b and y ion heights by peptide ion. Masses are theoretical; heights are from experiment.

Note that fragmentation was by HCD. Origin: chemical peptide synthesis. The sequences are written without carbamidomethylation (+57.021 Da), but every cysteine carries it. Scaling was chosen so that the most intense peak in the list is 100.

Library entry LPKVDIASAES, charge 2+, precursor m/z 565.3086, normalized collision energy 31
106.050; 38 y(1) / 211.144; 10 b(2) / 235.092; 30 y(2) / 306.130; 9 y(3) / 339.239; 8 b(3) / 369.231; 7 b(7)^2+ / 393.162; 6 y(4) / 412.747; 15 b(8)^2+
438.307; 8 b(4) / 448.266; 14 b(9)^2+ / 464.199; 5 y(5) / 508.767; 7 y(10)^2+ / 512.787; 11 b(10)^2+ / 553.334; 29 b(5) / 666.419; 32 b(6) / 737.456; 66 b(7)
824.488; 64 b(8) / 895.525; 100 b(9) / 919.473; 8 y(9) / 1016.526; 16 y(10) / 1024.567; 18 b(10)

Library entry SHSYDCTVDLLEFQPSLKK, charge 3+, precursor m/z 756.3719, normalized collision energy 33
147.113; 10 y(1) / 225.098; 49 b(2) / 275.208; 15 y(2) / 312.130; 10 b(3) / 375.629; 3 b(6)^2+ / 388.292; 5 y(3) / 424.255; 3 y(7)^2+ / 426.153; 6 b(7)^2+
475.194; 4 b(4) / 475.324; 6 y(4) / 475.687; 3 b(8)^2+ / 488.777; 3 y(8)^2+ / 533.201; 17 b(9)^2+ / 545.319; 5 y(9)^2+ / 572.377; 100 y(5) / 589.743; 6 b(10)^2+
590.221; 23 b(5) / 659.374; 3 y(11)^2+ / 700.435; 7 y(6) / 750.251; 16 b(6) / 847.504; 44 y(7) / 851.299; 29 b(7) / 950.367; 11 b(8) / 976.546; 64 y(8)
1065.394; 80 b(9) / 1089.630; 36 y(9) / 1178.478; 34 b(10) / 1202.714; 10 y(10) / 1291.562; 7 b(11) / 1317.741; 22 y(11) / 1416.810; 2 y(12) / 1420.605; 5 b(12)

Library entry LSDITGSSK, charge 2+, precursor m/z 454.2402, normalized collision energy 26
147.113; 2 y(1) / 201.123; 35 b(2) / 234.145; 4 y(2) / 296.669; 1 y(6)^2+ / 316.150; 17 b(3) / 321.177; 4 y(3) / 378.198; 14 y(4) / 397.698; 1 y(8)^2+
429.234; 1 b(4) / 479.246; 38 y(5) / 530.282; 1 b(5) / 592.330; 22 y(6) / 707.357; 87 y(7) / 794.389; 100 y(8)

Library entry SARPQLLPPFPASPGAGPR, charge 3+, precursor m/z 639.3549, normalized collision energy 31
158.092; 1 b(3)^2+ / 159.076; 1 b(2) / 175.119; 4 y(1) / 270.648; 2 b(5)^2+ / 272.172; 1 y(2) / 277.656; 5 y(6)^2+ / 315.178; 4 b(3) / 321.172; 2 y(7)^2+
327.190; 5 b(6)^2+ / 329.193; 1 y(3) / 383.732; 13 b(7)^2+ / 400.230; 1 y(4) / 405.217; 35 y(9)^2+ / 432.259; 24 b(8)^2+ / 457.252; 4 y(5) / 478.751; 3 y(10)^2+
480.785; 15 b(9)^2+ / 527.277; 4 y(11)^2+ / 540.289; 5 b(5) / 554.305; 31 y(6) / 575.804; 100 y(12)^2+ / 602.846; 2 b(11)^2+ / 641.337; 20 y(7) / 653.373; 22 b(6)
712.374; 14 y(8) / 766.457; 88 b(7) / 809.426; 85 y(9) / 863.510; 1 b(8) / 956.495; 8 y(10) / 1053.548; 19 y(11) / 1107.631; 24 b(10) / 1150.600; 11 y(12)
1275.721; 1 b(12)

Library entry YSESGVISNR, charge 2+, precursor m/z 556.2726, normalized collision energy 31
175.119; 35 y(1) / 251.103; 49 b(2) / 289.162; 7 y(2) / 376.194; 52 y(3) / 380.145; 9 b(3) / 467.177; 10 b(4) / 489.278; 70 y(4) / 588.346; 17 y(5)
645.368; 73 y(6) / 732.400; 100 y(7) / 861.442; 75 y(8) / 948.474; 57 y(9)